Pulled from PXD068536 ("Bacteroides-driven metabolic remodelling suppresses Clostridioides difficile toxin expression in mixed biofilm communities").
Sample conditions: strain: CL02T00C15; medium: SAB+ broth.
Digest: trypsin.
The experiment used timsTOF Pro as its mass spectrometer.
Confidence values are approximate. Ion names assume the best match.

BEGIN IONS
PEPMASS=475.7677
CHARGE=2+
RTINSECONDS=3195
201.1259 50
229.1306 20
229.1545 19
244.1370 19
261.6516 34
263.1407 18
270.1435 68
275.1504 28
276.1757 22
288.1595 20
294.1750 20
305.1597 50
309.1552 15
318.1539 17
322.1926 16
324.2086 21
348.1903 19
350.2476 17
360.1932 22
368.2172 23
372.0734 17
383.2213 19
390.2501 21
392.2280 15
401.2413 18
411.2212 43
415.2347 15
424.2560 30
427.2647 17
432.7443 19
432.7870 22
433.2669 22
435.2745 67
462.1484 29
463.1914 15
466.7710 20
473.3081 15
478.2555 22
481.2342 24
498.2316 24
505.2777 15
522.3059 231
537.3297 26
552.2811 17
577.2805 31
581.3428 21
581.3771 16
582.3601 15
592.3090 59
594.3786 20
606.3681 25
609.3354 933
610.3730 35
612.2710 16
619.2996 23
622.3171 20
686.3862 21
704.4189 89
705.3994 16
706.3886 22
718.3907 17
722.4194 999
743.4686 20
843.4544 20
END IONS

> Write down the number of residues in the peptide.
8 residues.

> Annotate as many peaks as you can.
722.4194 is y6 | 609.3354 is y5 | 522.3059 is y4 | 704.4189 is y6-H2O | 435.2745 is y3 | 592.3090 is y5-NH3 | 305.1597 is y2-NH3 | 201.1259 is a2 | 411.2212 is b4-H2O | 261.6516 is y4++ | 466.7710 is prec-H2O++ | 348.1903 is internal SIF | 401.2413 is internal ILSS | 705.3994 is y6-NH3 | 322.1926 is y2 | 505.2777 is y4-NH3

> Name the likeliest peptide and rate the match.
DILSSIFR (confident, 99%)

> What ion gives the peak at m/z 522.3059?
m/z 522.3059 is identified as y4, representing the last 4 residues (SIFR), charge 1+.